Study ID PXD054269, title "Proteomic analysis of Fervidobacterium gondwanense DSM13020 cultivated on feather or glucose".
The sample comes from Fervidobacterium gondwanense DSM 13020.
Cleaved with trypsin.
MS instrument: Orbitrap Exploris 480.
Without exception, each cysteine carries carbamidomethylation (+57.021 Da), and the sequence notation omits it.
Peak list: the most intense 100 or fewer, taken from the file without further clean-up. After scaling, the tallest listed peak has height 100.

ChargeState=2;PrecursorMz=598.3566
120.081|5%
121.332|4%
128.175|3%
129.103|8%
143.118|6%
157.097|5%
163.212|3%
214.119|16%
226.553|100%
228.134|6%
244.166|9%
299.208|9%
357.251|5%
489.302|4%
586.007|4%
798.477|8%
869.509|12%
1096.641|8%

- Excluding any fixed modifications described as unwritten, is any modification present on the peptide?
  No modifications to list.

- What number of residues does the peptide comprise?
  A total of 13 residues.

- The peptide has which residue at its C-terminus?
  That is lysine (K).

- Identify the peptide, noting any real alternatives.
  1. VGGLADVVGALPK, very strong, 99%

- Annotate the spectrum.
  214.119 -> b3; 869.509 -> y9; 244.166 -> y2; 798.477 -> y8; 1096.641 -> y12; 129.103 -> a2; 228.134 -> internal-GGL; 157.097 -> b2; 357.251 -> y3

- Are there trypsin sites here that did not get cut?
  No missed cleavages.

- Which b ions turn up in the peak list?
  b2 and b3.